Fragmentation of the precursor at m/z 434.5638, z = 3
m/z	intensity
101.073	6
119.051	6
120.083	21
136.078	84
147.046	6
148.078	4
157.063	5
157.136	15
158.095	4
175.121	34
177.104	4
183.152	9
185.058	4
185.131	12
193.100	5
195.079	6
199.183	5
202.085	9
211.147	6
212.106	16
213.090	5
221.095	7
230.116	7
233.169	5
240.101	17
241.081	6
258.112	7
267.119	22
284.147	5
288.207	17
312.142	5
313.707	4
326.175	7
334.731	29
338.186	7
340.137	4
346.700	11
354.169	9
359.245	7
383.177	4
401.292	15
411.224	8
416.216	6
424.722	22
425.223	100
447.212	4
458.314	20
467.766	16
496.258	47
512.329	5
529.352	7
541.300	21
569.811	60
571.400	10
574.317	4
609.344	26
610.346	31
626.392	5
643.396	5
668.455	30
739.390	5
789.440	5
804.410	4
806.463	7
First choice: YGFIETPYRR
Posterior probability: 90%
Alternative assignments: YGFLETPYRR - 5%
Mass alone cannot separate the I and L versions.
Molecular formula: C61H88N16O16; Calculated monoisotopic mass: 1300.6564 Da; Error: +10.1 ppm; Matched intensity: 32%; Residues the ladder does not order: T6-R9
Annotation, taking the likeliest candidate:
175.121	y1
346.700	y5^2+
411.224	y6^2+
467.766	y7^2+
541.300	y8^2+
569.811	y9^2+
221.095	b2
158.095	y1-NH3
574.317	y4-NH3
338.186	y5-NH3^2+
804.410	y6-NH3
193.100	a2
120.083	imm(F)
136.078	imm(Y)
Looks chimeric with: SNPLVLAR/2 at m/z 435.27, with b2 202.085, y3 359.245, y4 458.314, y5 571.400, y6 668.455

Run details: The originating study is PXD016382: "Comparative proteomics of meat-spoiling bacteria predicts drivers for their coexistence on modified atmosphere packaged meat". Conditions of this sample: material: bacterial cells; medium: meat simulation medium; time: exponential growth phase. Digestion protease: trypsin. Acquired on Q Exactive HF-X with HCD.